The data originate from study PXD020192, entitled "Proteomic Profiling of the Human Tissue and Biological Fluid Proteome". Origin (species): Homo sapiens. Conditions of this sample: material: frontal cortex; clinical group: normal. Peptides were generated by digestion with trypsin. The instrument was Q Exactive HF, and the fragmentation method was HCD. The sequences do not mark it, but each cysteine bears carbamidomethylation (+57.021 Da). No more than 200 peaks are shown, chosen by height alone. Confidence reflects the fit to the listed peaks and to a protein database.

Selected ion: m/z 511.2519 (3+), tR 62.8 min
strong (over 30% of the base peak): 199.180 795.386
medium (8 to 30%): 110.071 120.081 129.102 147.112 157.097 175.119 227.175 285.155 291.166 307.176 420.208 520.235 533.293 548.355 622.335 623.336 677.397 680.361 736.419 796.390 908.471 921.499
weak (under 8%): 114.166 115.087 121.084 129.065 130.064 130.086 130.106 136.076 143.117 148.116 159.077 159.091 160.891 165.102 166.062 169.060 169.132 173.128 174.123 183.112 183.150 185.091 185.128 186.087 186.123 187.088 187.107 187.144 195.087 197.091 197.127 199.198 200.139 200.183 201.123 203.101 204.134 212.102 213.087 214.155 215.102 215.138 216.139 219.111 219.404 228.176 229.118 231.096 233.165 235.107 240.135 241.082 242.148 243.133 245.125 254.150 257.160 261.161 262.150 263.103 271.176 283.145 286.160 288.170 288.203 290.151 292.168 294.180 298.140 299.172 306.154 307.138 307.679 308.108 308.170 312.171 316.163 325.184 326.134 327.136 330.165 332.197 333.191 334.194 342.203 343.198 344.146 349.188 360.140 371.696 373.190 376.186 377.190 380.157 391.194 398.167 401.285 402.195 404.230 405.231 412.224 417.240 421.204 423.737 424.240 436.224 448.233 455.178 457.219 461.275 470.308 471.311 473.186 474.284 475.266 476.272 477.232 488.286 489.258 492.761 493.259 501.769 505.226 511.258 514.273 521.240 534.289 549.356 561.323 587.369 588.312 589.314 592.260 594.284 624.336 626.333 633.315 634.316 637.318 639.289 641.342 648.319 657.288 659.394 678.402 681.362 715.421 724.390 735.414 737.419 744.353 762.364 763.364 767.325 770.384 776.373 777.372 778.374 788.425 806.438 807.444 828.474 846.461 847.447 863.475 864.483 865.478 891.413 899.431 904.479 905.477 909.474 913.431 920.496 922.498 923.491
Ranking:
1. HKDFLEELEESR, 0.90
Modified residues: none; Formula: C66H102N18O24; Calculated mass: 1530.7314 Da; Share of listed intensity explained: 12%; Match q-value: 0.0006; From protein: Spectrin beta chain, erythrocytic (SPTB, P11277); Position in protein: 785-796; Neutral mass: 1530.734 Da; Residues whose order the peaks leave open: H1-L5
Matched peaks:
175.119	y1
262.150	y2
391.194	y3
520.235	y4
633.315	y5
762.364	y6
891.413	y7
641.342	b5
770.384	b6
899.431	b7
245.125	y2-NH3
744.353	y6-H2O
623.336	b5-H2O
312.171	b5-H2O++
110.071	Imm-H
120.081	Imm-F
121.084	Imm-F isotope
521.240	y4 isotope
624.336	b5-H2O isotope
634.316	y5 isotope
763.364	y6 isotope